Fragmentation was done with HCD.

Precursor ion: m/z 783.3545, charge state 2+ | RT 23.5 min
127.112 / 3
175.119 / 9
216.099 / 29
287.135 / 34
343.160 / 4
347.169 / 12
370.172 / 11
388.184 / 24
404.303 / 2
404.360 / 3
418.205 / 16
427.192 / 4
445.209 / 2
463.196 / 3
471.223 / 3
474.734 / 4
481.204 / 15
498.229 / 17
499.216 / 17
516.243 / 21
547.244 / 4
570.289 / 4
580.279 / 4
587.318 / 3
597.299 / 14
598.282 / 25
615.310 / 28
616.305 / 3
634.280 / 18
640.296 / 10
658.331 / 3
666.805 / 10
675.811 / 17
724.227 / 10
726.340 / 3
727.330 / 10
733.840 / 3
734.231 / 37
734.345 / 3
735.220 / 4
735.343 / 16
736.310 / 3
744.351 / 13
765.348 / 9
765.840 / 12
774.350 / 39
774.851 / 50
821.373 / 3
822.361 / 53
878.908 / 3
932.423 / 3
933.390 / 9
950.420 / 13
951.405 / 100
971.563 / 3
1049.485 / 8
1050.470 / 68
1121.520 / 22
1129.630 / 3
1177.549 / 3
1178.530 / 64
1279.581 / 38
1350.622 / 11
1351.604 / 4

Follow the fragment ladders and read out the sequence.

The precursor ion at m/z 783.3545 carries charge 2+, so its neutral mass is 1564.694 Da.

For the y series, read from the C-terminus and start from water plus a proton (19.018):
y1 175.119: +156.101 = R
y3 347.169: +172.050 = tentatively D + G, order unknown
y4 418.205: +71.036 = A
y5 547.244: +129.039 = possibly E
y6 634.280: +87.036 = S
y8 822.361: +188.081 = tentatively G + M, or S + T, order unknown
y9 951.405: +129.044 = E
y10 1050.470: +99.065 = V
y11 1121.520: +71.050 = A
y12 1178.530: +57.010 = G
y13 1279.581: +101.051 = T
y14 1350.622: +71.041 = A
From the final y ion to the whole peptide (MH+): 215.08 = tentatively N + T, or Q + S, order unknown

b ladder from the N-terminus, baseline proton = 1.007:
b2 216.099: +215.092 = tentatively N + T, or Q + S, order unknown
b3 287.135: +71.036 = A
b4 388.184: +101.049 = T
b5 445.209: +57.025 = G
b6 516.243: +71.034 = A
b7 615.310: +99.067 = V
b8 744.351: +129.041 = E

So far the sequence reads [215.092]ATGAVE[188.081]S[129.039]A[172.050]R, with masses in place of the unread parts.

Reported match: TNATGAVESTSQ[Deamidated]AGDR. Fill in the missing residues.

215.092 Da is TN, whose residues add up to 215.091.
188.081 Da is ST, whose residues add up to 188.080.
129.039 Da is Q[Deamidated], whose residues add up to 129.043.
172.050 Da is GD, whose residues add up to 172.048.
Its calculated mass is 1564.697 Da, and the precursor gives 1564.694.

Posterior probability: 99%
Fragment assignments: 175.119 is y1, 216.099 is b2, 287.135 is b3, 347.169 is y3, 370.172 is b4-H2O, 388.184 is b4, 418.205 is y4, 427.192 is b5-H2O, 445.209 is b5, 498.229 is b6-H2O, 499.216 is b6-NH3, 516.243 is b6, 547.244 is y5, 587.318 is a7, 597.299 is b7-H2O, 598.282 is b7-NH3, 615.310 is b7, 634.280 is y6, 640.296 is y13 2+, 666.805 is y14-H2O 2+, 675.811 is y14 2+, 726.340 is b8-H2O, 727.330 is b8-NH3, 744.351 is b8, 774.350 is prec-H2O 2+, 774.851 is prec-NH3 2+, 822.361 is y8, 933.390 is y9-H2O, 951.405 is y9, 1050.470 is y10, 1121.520 is y11, 1178.530 is y12, 1279.581 is y13, 1350.622 is y14